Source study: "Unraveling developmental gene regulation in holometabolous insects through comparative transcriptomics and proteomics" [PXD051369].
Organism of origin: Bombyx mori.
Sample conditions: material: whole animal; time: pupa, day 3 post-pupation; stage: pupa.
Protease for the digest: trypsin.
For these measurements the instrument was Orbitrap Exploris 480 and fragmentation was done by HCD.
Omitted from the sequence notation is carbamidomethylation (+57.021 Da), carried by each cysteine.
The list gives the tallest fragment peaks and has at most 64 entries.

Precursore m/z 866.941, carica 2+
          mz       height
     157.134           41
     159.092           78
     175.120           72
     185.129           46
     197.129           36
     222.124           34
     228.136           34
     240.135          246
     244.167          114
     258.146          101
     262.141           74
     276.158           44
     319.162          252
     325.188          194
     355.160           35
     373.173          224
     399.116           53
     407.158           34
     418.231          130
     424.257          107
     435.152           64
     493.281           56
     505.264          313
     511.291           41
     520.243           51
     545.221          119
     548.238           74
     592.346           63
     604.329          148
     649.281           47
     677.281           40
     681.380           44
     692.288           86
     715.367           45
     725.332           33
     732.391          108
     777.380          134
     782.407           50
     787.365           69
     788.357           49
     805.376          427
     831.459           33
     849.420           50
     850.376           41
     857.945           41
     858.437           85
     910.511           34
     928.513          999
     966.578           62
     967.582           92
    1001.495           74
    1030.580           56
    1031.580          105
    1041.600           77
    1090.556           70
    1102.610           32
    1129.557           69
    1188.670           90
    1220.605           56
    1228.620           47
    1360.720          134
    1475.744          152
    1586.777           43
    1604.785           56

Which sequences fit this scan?
KEN[+0.9840]GDFIPVQVSVGDK (confidence 99%)

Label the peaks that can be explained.
197.129 -> internal PV, 228.136 -> internal VQ, 240.135 -> b2-H2O, 258.146 -> b2, 262.141 -> y2, 319.162 -> y3, 325.188 -> internal PVQ, 355.160 -> b3-H2O, 373.173 -> b3, 418.231 -> y4, 424.257 -> internal PVQV, 435.152 -> internal N[+0.9840]GDF, 505.264 -> y5, 511.291 -> internal PVQVS, 545.221 -> b5, 604.329 -> y6, 692.288 -> b6, 715.367 -> y7-NH3, 732.391 -> y7, 777.380 -> a7, 787.365 -> b7-H2O, 788.357 -> b7-NH3, 805.376 -> b7, 831.459 -> y8, 857.945 -> p-H2O++, 858.437 -> p-NH3++, 910.511 -> y9-H2O, 928.513 -> y9, 1001.495 -> b9, 1041.600 -> y10, 1129.557 -> b10, 1188.670 -> y11, 1228.620 -> b11, 1360.720 -> y13, 1475.744 -> y14, 1586.777 -> b15, 1604.785 -> y15

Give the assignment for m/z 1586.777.
Ion b15 is the peak at m/z 1586.777: the first 15 residues (KENGDFIPVQVSVGD), charge 1+.